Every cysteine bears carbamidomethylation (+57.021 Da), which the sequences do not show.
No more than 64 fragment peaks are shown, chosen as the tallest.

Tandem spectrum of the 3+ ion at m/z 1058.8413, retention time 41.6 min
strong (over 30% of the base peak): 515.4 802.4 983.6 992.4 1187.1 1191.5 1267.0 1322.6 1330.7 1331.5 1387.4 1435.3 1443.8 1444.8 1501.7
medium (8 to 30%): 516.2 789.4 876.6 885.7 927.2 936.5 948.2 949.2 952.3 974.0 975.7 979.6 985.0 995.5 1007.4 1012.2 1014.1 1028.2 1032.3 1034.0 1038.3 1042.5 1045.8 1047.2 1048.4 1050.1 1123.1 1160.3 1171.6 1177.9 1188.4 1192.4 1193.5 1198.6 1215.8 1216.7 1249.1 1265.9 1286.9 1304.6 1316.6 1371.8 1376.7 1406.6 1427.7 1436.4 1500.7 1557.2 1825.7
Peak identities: 515.4 y4; 1191.5 y10; 1304.6 y11 +I; 948.2 y17(2+); 1322.6 y24(2+); 1427.7 b12; 885.7 b16(2+); 992.4 b18(2+) +TI; 1215.8 b22(2+); 1265.9 b23(2+) +T; 1330.7 b24(2+) +E; 1387.4 b25(2+) +L; 1443.8 b26(2+) +I; 1042.5 y9-H2O; 983.6 b18-H2O(2+); 802.4 y7 or b7; 1187.1 y21(2+) or b21(2+); 1500.7 b27(2+) or y27-H2O(2+); 516.2 y4 isotope; 1192.4 y10 isotope
Match: RLNFDGVFDTDFGADVTIMEEGTELINR
Posterior probability: 99%
PTMs: none
Error: +1.4 ppm
Explained intensity: 45%
Cleavages seen: 11 of 27
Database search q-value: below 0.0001
Neutral mass: 3173.502 Da

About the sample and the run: Sample: Eubacterium limosum. Protease: trypsin. Analysis was carried out on Orbitrap Fusion. The fragment scans are low resolution (about ±0.5 m/z).